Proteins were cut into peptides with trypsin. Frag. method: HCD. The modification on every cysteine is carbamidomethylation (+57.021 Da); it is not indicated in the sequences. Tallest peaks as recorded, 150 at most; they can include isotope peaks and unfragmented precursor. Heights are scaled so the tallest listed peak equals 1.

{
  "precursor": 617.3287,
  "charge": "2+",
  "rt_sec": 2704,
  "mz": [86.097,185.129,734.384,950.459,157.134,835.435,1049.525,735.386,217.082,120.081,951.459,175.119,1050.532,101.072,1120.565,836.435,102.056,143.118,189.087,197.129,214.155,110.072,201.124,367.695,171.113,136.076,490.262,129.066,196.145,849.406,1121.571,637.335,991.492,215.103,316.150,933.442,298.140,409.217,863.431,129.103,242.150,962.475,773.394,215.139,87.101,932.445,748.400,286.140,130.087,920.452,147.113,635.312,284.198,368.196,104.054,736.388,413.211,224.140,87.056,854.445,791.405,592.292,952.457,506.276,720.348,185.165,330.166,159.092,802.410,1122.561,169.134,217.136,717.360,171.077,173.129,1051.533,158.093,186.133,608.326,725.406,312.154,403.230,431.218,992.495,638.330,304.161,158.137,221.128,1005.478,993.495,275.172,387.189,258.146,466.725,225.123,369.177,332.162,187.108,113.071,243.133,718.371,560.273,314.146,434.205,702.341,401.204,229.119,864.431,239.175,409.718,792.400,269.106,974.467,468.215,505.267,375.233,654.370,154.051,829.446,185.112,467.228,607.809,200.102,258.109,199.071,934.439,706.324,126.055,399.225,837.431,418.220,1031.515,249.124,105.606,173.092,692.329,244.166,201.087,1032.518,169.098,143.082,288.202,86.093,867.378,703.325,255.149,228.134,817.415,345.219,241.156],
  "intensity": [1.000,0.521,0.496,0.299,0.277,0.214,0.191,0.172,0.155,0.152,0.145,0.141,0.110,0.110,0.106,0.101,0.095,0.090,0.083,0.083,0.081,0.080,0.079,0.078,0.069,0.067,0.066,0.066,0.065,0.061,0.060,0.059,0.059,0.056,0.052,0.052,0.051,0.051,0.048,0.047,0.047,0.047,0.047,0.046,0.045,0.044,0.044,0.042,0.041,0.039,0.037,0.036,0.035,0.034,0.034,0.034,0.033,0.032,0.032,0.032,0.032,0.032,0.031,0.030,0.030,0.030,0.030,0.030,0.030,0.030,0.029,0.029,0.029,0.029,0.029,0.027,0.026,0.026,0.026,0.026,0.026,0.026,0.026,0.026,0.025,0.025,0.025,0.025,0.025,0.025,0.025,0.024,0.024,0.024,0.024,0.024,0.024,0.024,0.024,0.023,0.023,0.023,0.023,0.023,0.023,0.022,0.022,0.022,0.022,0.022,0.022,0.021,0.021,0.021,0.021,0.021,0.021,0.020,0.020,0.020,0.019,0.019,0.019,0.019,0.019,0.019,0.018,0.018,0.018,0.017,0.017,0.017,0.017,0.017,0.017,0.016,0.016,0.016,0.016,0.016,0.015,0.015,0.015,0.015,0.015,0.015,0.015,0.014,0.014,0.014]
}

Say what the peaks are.
- y1, 175.119
- y2, 304.161
- y3, 403.230
- y4, 490.262
- y5, 637.335
- y6, 734.384
- y6 2+, 367.695
- y7, 835.435
- y7 2+, 418.220
- y8, 950.459
- y9, 1049.525
- y10, 1120.565
- b2, 185.129
- b3, 284.198
- b4, 399.225
- y1-NH3, 158.093
- y6-NH3, 717.360
- y7-H2O, 817.415
- y7-H2O 2+, 409.217
- y8-H2O, 932.445
- y8-H2O 2+, 466.725
- y9-H2O, 1031.515
- a2, 157.134
- precursor-H2O 2+, 608.326
- int. AV-CO, 143.118
- int. SV-H2O, 169.098
- int. AV, 171.113
- int. SV, 187.108
- int. DT-CO, 189.087
- int. DT-H2O, 199.071
- int. VE-CO, 201.124
- int. VD, 215.103
- int. DT, 217.082
- int. VE, 229.119
- int. AVD, 286.140
- int. VDT-H2O, 298.140
- int. VDT, 316.150
- int. PFS, 332.162
- int. AVDT, 387.189
- int. PFSVE, 560.273
- imm. L/I, 86.097
- imm. E, 102.056
- imm. F, 120.081
- imm. L/I isotope, 87.101
- a2 isotope, 158.137
- b2 isotope, 186.133
- y6 2+ isotope, 368.196
- y7-H2O 2+ isotope, 409.718
- y8-H2O 2+ isotope, 467.228
- y6 isotope, 735.386
- y6 2nd isotope, 736.388
- y7 isotope, 836.435
- y7 2nd isotope, 837.431
- y8-H2O isotope, 933.442
- y8-H2O 2nd isotope, 934.439
- y8 isotope, 951.459
- y8 2nd isotope, 952.457
- y9-H2O isotope, 1032.518
- y9 isotope, 1050.532
- y9 2nd isotope, 1051.533
- y10 isotope, 1121.571

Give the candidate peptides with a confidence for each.
1. IAVDTPFSVER, probability 99%